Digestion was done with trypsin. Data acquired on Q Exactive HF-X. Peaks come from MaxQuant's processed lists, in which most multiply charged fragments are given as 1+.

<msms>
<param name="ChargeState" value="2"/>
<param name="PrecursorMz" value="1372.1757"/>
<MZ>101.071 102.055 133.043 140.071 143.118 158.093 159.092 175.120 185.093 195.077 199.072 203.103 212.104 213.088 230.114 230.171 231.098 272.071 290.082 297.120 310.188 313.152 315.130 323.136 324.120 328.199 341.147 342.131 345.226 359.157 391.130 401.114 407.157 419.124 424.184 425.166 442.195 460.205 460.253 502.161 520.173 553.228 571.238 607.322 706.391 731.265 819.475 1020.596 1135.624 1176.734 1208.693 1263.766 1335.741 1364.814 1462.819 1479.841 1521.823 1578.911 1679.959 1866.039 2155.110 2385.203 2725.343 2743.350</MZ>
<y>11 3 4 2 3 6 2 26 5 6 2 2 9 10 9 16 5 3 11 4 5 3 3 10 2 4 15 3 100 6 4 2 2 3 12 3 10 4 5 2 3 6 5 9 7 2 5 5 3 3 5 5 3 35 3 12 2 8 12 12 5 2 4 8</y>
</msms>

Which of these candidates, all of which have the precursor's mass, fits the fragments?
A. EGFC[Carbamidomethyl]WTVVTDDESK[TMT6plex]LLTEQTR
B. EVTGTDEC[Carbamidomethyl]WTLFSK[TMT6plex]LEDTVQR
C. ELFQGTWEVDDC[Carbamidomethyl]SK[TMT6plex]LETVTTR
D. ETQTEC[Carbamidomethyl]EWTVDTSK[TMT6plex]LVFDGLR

ETQTEC[Carbamidomethyl]EWTVDTSK[TMT6plex]LVFDGLR (D).

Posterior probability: 99%
Assigned peaks: 345.226 (y3), 1364.814 (y10), 175.120 (y1), 230.171 (whole tag), 341.147 (b3-H2O), 1679.959 (y13), 1866.039 (y14), 1479.841 (y11), 101.071 (imm. Q), 290.082 (internal-EC[Carbamidomethyl]), 213.088 (b2-H2O), 442.195 (b4-H2O), 607.322 (y5), 230.114 (internal-TQ), 212.104 (internal-TQ-H2O), 1578.911 (y12), 2743.350 (prec), 706.391 (y6), 359.157 (b3), 158.093 (y1-NH3), 819.475 (y7), 460.253 (y4), 1263.766 (y9), 2155.110 (y16), 571.238 (b5-H2O), 231.098 (b2), 391.130 (internal-TEC[Carbamidomethyl]), 460.205 (b4), 133.043 (imm. C(cam)), 328.199 (y3-NH3), 1176.734 (y8), 272.071 (internal-EC[Carbamidomethyl]-H2O), 342.131 (b3-NH3), 419.124 (internal-EC[Carbamidomethyl]E), 102.055 (a1), 1462.819 (y11-NH3), 520.173 (internal-TEC[Carbamidomethyl]E), 203.103 (a2), 159.092 (imm. W), 731.265 (b6-H2O), 2385.203 (y18), 401.114 (internal-EC[Carbamidomethyl]E-H2O)